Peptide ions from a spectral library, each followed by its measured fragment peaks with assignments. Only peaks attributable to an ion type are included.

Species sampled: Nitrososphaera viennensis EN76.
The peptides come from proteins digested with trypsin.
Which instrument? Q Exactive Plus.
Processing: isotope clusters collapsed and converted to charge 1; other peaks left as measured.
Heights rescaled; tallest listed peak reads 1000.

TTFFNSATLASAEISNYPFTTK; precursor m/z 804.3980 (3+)
175.108 <174> = y3²⁺; 185.092 <92> = b2-H2O; 197.128 <18> = internal TL-H2O; 201.087 <51> = internal AE; 201.124 <31> = internal IS;
202.083 <61> = internal NS; 203.102 <251> = b2; 215.140 <49> = internal TL; 217.135 <34> = internal PF-CO; 245.128 <47> = internal PF;
248.160 <129> = y2; 249.124 <26> = internal TF; 288.120 <105> = internal SAE; 328.164 <31> = internal PFT-H2O; 332.161 <137> = b3-H2O;
346.175 <60> = internal PFT; 349.209 <86> = y3; 374.165 <18> = internal NSAT; 496.277 <35> = y4; 593.331 <1000> = y5;
756.393 <186> = y6; 769.360 <23> = b7; 852.397 <145> = b8-H2O; 940.444 <41> = y8-NH3; 957.468 <938> = y8;
965.479 <29> = b9-H2O; 966.488 <35> = b9-H2O isotope; 1070.553 <369> = y9; 1123.536 <36> = b11-H2O; 1199.601 <106> = y10;
1270.626 <25> = y11; 1357.658 <166> = y12
Confidence in the match: very strong, 99%